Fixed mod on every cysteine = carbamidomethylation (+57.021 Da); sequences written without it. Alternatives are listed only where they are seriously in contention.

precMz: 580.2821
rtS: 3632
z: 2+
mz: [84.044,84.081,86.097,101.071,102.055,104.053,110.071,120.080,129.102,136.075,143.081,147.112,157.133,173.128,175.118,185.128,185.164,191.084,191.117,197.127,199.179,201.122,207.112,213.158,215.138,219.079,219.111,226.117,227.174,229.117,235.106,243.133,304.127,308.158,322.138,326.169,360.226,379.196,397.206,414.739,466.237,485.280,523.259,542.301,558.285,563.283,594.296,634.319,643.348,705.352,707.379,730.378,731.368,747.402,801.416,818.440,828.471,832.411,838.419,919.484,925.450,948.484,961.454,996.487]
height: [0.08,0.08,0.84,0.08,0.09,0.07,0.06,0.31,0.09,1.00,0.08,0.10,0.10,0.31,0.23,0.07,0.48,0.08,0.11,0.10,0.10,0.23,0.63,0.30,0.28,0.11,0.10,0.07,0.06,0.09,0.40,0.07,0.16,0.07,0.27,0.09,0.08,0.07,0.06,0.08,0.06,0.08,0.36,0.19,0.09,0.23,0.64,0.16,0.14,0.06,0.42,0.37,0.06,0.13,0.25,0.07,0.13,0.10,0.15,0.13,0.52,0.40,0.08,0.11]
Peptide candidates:
  YASMLAGYQR	0.65
  YSAMLAGYQR	0.10
  something unlisted	0.25
The order of two neighbouring residues is in doubt.
Peak annotations for the leading candidate:
mz,ion
84.044,Imm-Q-NH3
86.097,Imm-L/I
101.071,Imm-Q
104.053,Imm-M
136.075,Imm-Y
157.133,int. LA-CO
175.118,y1
185.128,int. LA
191.084,int. SM-CO
207.112,a2
219.079,int. SM
235.106,b2
304.127,b3-H2O
322.138,b3
466.237,y3
523.259,y4
594.296,y5
707.379,y6
838.419,y7
925.450,y8
996.487,y9
Probable co-eluting peptide: LVFASTGPVNR [z=2] - b2 213.158, b3 360.226, y4 485.280, y5 542.301, y6 643.348, y7 730.378, y8 801.416, y9 948.484

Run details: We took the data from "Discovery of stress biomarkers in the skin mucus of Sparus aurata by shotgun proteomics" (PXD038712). The sample was sourced from Sparus aurata. Skin mucus diluted, solubilised with DTT/EDTA buffer, cleaned up with a 2D clean-up kit, SP3 preparation, trypsin/LysC digestion; nanoLC C18 (50 cm) on Q Exactive, positive DDA top-10 HCD. Digestion: trypsin. Acquired on Q Exactive.